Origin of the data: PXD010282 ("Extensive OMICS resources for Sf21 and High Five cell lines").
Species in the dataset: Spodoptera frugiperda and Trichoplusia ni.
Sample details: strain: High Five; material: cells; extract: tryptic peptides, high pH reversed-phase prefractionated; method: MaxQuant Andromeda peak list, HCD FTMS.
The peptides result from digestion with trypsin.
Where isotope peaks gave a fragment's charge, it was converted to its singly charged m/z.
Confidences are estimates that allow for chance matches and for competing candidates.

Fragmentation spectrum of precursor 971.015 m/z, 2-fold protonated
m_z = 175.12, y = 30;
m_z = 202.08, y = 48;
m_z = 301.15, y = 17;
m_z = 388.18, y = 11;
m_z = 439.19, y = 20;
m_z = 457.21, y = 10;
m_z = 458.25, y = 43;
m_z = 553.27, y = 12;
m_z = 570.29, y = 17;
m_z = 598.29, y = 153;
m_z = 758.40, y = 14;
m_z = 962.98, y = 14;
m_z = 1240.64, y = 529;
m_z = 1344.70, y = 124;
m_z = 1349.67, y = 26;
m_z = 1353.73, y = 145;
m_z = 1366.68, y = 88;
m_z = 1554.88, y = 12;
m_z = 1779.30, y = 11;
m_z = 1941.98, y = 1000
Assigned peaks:
175.12	y1
458.25	y3
758.40	y6
1240.64	y11
1353.73	y12
202.08	b2
301.15	b3
388.18	b4
457.21	b5-H2O
570.29	b6-H2O
1366.68	b14-H2O
Peptide matches:
1. SNVSSILPSGQLSNVPWR [90%]
Mods: none | Calculated monoisotopic mass: 1940.0116 Da | Intensity explained: 41% | Protein: AP-3 complex subunit mu-1 (LOC113492599, A0A7E5VC98) | Location: 149-166 | Observed mass: 1940.015 Da | Stretches of unproven order: S1-N2, S5-I6, P8-L12, S13-V15, P16-W17